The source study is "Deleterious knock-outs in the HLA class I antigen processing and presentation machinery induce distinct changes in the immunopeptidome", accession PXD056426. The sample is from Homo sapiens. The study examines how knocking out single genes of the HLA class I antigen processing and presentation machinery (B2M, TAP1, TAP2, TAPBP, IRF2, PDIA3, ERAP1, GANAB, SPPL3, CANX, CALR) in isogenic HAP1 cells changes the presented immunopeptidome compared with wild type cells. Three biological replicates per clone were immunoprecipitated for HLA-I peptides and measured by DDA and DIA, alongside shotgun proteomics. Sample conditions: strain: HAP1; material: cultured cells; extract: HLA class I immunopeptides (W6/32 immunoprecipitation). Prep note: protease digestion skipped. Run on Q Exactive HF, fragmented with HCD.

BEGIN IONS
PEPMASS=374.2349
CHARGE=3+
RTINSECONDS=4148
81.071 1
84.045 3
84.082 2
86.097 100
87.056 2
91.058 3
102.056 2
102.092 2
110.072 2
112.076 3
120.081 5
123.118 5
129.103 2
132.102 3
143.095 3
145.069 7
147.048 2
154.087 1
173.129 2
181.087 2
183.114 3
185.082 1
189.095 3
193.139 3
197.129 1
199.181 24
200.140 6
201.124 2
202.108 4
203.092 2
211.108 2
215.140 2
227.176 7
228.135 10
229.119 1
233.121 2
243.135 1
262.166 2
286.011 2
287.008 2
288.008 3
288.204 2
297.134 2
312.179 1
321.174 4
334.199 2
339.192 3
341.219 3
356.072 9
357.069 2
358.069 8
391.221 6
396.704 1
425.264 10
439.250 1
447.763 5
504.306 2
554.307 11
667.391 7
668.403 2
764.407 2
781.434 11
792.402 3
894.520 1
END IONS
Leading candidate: ILLNIEHRI 0.99
PTMs: none
Elemental formula: C51H89N15O13
Theoretical neutral mass: 1119.6764 Da
Bond coverage: 8 of 8
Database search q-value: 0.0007
Organism: Homo sapiens
Ion assignments: 84.05 -> E-H2O immonium, 86.10 -> L/I immonium, 87.06 -> N immonium, 102.06 -> E immonium, 110.07 -> H immonium, 132.10 -> y1, 199.18 -> a2, 200.14 -> LN-CO internal, 215.14 -> IE-CO internal, 227.18 -> b2, 228.14 -> LN internal, 243.14 -> IE internal, 288.20 -> y2, 334.20 -> y5 2+, 341.22 -> LLN internal, 391.22 -> y6 2+, 425.26 -> y3, 439.25 -> y7-NH3 2+, 447.76 -> y7 2+, 504.31 -> y8 2+, 554.31 -> y4, 667.39 -> y5, 764.41 -> y6-NH3, 781.43 -> y6, 894.52 -> y7